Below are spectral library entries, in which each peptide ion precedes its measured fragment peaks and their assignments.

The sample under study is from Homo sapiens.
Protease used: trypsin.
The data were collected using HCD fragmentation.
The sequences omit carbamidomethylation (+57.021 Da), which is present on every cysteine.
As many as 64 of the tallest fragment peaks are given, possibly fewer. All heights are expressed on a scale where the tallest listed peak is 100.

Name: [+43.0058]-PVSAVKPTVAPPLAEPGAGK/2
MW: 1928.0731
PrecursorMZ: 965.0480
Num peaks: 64
120.081 17
129.102 30 y_1-H2O+
130.086 9 y_1-NH3+
136.076 12
141.066 13 b_1+
147.113 18 y_1+
161.074 14
175.119 9
204.134 10 y_2+
212.139 10 a_2+
213.087 12
217.082 8
240.134 29 b_2+
257.161 33 y_3-H2O+
258.127 9
258.145 8 y_3-NH3+
260.197 9
275.171 7 y_3+
285.156 63
286.122 11
309.156 46 b_3-H2O+
310.176 7
327.166 17 b_3+
355.197 12
369.213 8 internal PTVA
379.234 9 internal APPL
380.193 100 b_4-H2O+
381.215 15
398.203 39 b_4+
398.239 30
399.151 23
411.236 11
429.245 89 y_5+
433.190 7
446.272 16
454.266 8
467.261 25
474.267 7
478.265 7
480.281 12
485.271 17
497.274 11 b_5+
497.304 11
508.276 27 internal PPLAE
512.235 8
540.277 10 y_6-H2O+
558.288 8 y_6+
566.329 20
567.307 13
607.308 10
655.377 8
680.398 8
748.374 7
748.873 7
876.481 14
936.515 53 y_10+
949.421 17
1007.552 11 y_11+
1020.458 22
1048.513 8
1183.522 23
1296.606 13
1304.720 33 y_14+
1432.818 9 y_15+
Chance of being right: 99%

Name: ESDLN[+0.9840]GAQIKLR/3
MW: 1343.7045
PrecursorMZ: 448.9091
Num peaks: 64
101.072 27 Q immonium
102.056 30 a_1+
110.072 32
112.087 7 R-NH3 immonium
115.087 10
116.071 9
120.081 43
126.055 23
129.066 10 internal GA
129.103 100
130.065 9
130.087 13
136.076 38
141.103 7
145.061 10 internal N[+0.9840]G-CO
147.113 20
155.118 12
158.093 8 y_1-NH3+
169.133 12
171.077 23
173.056 27 internal N[+0.9840]G
175.119 67 y_1+
181.061 16
181.134 6
183.113 17
189.088 9 a_2+
197.129 17
198.088 7
199.072 25 b_2-H2O+
199.181 14
200.103 8 internal AQ
201.124 48
210.951 6
215.139 6
216.098 8
226.082 8
226.155 9
234.146 9
240.134 10
244.093 14 internal N[+0.9840]GA
244.166 13
288.203 25 y_2+
296.088 7
308.197 9
314.099 7 b_3-H2O+
320.219 9
320.712 21 y_5-NH3++
363.025 6
364.743 11 y_6++
372.151 10 internal N[+0.9840]GAQ
391.271 8
393.253 32 y_7++
416.298 41 y_3+
441.761 7
442.255 15 y_8-NH3++
450.767 51 y_8++
529.383 56 y_4+
549.377 12
600.369 10
640.416 12 y_5-NH3+
657.441 24 y_5+
728.478 12 y_6+
785.500 18 y_7+
900.528 26 y_8+
Chance of being right: 99%

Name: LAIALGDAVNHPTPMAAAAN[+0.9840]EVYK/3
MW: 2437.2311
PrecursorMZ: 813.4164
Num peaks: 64
110.072 8 H immonium
129.102 11 y_1-H2O+
130.087 6 y_1-NH3+
136.076 7 Y immonium
147.113 9 y_1+
153.102 6
157.134 62 a_2+
185.128 100 b_2+
201.105 3
211.144 8
225.196 10
227.174 3
235.083 4
244.093 3 internal GDA
252.109 8 internal NH
253.191 41
256.165 37 internal AIA
298.212 70 b_3+
300.137 7 internal PMA
310.177 25 y_2+
324.228 15
341.254 25 a_4+
344.146 6 internal N[+0.9840]EV
366.277 11
369.250 55 b_4+
409.244 15 y_3+
426.271 4
431.591 6
437.313 9
454.338 7
520.278 8 y_4-H2O+
538.289 43 y_4+
566.271 7
583.281 3 y_11++
594.263 15
653.314 27 y_5+
673.825 3 y_13-NH3++
707.346 9
724.353 11 y_6+
778.382 14
795.391 14 y_7+
808.373 3
866.418 12 y_8+
892.935 10 y_17++
893.930 11
937.456 10 y_9+
950.455 4 y_18++
970.445 6 y_19-NH3++
970.960 3
978.966 23 y_19++
1026.998 3 y_20-NH3++
1035.505 17 y_20++
1071.015 17 y_21++
1072.025 18
1165.554 11 y_11+
1266.602 6 y_12+
1305.594 3
1345.649 7 y_13-H2O+
1347.653 6
1363.654 37 y_13+
1366.648 6
1419.651 3
1420.626 3
1501.707 3
Chance of being right: 99%